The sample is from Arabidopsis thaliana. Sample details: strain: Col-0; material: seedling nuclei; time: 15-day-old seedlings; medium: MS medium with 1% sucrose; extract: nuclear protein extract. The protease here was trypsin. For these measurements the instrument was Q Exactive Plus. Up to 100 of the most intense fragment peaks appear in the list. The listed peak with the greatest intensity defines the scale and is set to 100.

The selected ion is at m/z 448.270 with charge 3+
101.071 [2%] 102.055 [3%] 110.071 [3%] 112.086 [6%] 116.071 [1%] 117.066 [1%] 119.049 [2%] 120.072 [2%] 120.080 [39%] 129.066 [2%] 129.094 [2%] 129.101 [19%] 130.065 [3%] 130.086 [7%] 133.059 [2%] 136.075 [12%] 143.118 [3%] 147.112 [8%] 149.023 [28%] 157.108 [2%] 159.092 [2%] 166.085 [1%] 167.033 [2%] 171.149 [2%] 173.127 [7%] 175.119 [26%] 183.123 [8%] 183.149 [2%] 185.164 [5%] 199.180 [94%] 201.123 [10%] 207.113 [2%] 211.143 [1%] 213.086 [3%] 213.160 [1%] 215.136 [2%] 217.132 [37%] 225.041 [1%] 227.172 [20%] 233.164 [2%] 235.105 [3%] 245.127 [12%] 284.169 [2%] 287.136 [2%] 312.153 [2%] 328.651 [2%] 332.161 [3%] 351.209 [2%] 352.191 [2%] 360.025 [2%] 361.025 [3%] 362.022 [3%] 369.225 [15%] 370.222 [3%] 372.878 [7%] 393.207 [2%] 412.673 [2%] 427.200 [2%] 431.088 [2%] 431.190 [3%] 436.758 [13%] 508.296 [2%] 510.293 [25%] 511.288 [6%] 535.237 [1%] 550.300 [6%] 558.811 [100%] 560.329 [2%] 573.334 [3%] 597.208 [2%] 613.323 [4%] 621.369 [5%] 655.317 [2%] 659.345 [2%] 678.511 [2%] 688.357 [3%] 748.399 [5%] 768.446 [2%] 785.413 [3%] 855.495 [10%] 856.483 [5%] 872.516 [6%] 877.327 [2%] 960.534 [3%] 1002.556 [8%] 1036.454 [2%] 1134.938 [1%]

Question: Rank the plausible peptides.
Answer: IIPFSFLRPPR
Certainty: very strong

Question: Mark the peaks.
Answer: imm(R-NH3) at 112.09, imm(F) at 120.08, y1-H2O at 157.11, y1 at 175.12, IP-CO internal at 183.15, a2 at 199.18, IP internal at 211.14, PF-CO internal at 217.13, b2 at 227.17, PF internal at 245.13, PFS internal at 332.16, y3-NH3 at 352.19, y3 at 369.23, y7++ at 436.76, y4-NH3 at 508.30, y8++ at 510.29, y9-NH3++ at 550.30, y9++ at 558.81, y6-NH3 at 768.45, y7-NH3 at 855.50, y7 at 872.52, y8-NH3 at 1002.56

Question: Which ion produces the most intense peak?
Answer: m/z 558.811, ion y9++, the last 9 residues (PFSFLRPPR), charge 2+.

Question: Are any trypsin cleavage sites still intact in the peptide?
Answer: Missed sites: 0.

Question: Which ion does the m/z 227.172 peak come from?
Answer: The annotation at m/z 227.172 is b2, which stands for the first 2 residues (II), charge 1+.

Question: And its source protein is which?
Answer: Oligosaccharyltransferase complex/magnesium transporter family protein (At4g29870, A0A178UUN9), residues 30 to 40; it is shared, with other genes numbering 2.